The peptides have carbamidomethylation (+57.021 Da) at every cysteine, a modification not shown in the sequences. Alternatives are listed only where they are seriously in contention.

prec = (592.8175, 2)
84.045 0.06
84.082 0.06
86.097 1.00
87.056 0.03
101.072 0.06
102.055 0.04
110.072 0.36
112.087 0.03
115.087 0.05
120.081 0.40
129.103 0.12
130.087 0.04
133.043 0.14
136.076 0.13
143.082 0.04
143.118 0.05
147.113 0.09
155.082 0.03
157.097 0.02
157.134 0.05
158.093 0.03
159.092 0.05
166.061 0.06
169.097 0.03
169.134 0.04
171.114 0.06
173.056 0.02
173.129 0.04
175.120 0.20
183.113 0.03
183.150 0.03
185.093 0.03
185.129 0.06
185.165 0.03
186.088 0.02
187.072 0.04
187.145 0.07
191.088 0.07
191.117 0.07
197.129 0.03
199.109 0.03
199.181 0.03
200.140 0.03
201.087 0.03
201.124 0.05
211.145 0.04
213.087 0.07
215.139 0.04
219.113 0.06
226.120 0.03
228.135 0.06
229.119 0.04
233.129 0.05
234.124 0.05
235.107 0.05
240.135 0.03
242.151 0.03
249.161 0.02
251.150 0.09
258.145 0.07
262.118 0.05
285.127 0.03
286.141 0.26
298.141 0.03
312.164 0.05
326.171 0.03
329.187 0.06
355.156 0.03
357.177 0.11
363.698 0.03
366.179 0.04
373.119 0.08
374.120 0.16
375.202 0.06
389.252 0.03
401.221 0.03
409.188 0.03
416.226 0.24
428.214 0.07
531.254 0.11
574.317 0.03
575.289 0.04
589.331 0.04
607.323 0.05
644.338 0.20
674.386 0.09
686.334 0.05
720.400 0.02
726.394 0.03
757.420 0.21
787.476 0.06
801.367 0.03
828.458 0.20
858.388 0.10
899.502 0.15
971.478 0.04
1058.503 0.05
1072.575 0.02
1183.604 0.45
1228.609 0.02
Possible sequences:
1. DGLAALLDSPGR (99%)
Modifications: none
Explained intensity: 37%
Bonds covered: 8 of 11
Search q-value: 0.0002
Neutral mass: 1183.620 Da
Order not shown by the fragments: D1-G2, S9-G11
Annotated peaks: 175.120 (y1), 416.226 (y4), 531.254 (y5), 644.338 (y6), 757.420 (y7), 828.458 (y8), 899.502 (y9), 173.056 (b2), 286.141 (b3), 357.177 (b4), 428.214 (b5), 158.093 (y1-NH3), 312.164 (y3-NH3), 258.145 (a3), 242.151 (internal GLA), 86.097 (immonium L/I), 112.087 (immonium R-NH3)

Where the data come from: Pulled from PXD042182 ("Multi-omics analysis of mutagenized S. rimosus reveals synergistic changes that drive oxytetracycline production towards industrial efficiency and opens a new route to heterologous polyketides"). Sample from Streptomyces rimosus subsp. rimosus. Proteins were cut into peptides with trypsin. The instrument in this experiment was Q Exactive HF. Note that fragments of known charge are reported as if singly charged.